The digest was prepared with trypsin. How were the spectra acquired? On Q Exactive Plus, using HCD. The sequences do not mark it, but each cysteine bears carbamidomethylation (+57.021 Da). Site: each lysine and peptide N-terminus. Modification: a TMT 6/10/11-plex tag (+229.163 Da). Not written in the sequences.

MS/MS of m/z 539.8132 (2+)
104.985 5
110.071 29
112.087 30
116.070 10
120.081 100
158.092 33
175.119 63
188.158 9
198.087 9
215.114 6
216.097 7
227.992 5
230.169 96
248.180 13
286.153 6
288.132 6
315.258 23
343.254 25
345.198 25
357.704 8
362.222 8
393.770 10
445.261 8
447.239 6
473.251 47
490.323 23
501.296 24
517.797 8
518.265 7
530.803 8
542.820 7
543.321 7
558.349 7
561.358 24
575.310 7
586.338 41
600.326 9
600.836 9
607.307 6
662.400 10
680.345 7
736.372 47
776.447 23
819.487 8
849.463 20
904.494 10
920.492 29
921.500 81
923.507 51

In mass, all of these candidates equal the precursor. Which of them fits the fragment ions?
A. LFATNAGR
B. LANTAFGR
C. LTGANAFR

A. How many b and y ions does each candidate match? 9 for A, 4 for B and 4 for C.

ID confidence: confident, 99%
Explained peaks: imm F 120.081, intact tag 230.169, y1 175.119, y7 736.372, y1-NH3 158.092, imm R-NH3 112.087, b1 343.254, b3 561.358, b2 490.323, b5 776.447, a1 315.258, b4 662.400, b7 904.494, prec-H2O++ 530.803, y5 518.265, y3-NH3 286.153, y2-NH3 215.114